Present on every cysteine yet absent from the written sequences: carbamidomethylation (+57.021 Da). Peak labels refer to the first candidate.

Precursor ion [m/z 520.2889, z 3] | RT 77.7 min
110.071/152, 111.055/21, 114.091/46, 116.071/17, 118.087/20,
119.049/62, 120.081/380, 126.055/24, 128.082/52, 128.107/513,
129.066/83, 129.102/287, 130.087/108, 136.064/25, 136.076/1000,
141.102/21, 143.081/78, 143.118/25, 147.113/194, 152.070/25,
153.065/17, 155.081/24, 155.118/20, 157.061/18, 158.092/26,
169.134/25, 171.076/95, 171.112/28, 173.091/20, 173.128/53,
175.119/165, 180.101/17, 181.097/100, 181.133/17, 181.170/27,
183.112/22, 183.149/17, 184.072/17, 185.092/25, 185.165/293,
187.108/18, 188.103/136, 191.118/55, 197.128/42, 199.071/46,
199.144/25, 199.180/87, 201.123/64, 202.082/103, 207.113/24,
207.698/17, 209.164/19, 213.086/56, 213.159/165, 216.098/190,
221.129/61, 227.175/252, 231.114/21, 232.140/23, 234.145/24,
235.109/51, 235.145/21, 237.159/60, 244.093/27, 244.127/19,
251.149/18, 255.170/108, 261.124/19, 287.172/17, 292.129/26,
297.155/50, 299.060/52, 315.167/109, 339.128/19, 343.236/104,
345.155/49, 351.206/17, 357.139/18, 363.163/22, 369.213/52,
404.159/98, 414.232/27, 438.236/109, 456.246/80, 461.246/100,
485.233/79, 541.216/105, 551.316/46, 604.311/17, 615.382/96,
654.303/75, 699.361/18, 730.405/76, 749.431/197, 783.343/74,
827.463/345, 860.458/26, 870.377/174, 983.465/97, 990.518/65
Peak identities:
147.113: y1 +K
343.236: y3 +PV
615.382: y6 +GSK
730.405: y7 +D
827.463: y8 +P
414.232: y8^2
990.518: y9 +Y
255.170: b2 +[+42.0106]-LV
369.213: b3 +N
456.246: b4 +S
129.102: y1-H2O
130.087: y1-NH3
237.159: b2-H2O
351.206: b3-H2O
438.236: b4-H2O
551.316: b5-H2O
128.107: a1
227.175: a2
169.134: int(PV-CO)
173.128: int(SL-CO)
183.112: int(SL-H2O)
184.072: int(NS-H2O)
185.092: int(PD-CO)
197.128: int(PV)
201.123: int(SL)
202.082: int(NS)
213.086: int(PD)
261.124: int(YP)
297.155: int(NSL-H2O)
315.167: int(NSL)
357.139: int(PDGS)
485.233: int(PDGSK)
136.076: Imm-Y
Proposed sequence: [+42.0106]-LVNSLYPDGSKPVK [0.85]; none of these [0.15]
PTMs: acetylation on the N-terminus
Elemental formula: C71H115N17O22
Share of listed intensity explained: 51%
Cleavages seen: 9 of 13
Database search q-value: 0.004
Protein match: Transgelin (TAGLN, B5FXC3)

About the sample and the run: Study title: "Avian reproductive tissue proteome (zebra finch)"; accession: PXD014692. The sample was sourced from Taeniopygia guttata. Sample conditions: run type: fraction series; extract: RIPA buffer protein extract, SDS-PAGE in-gel tryptic digest. Digestion enzyme: trypsin. Instrument: Q Exactive, HCD.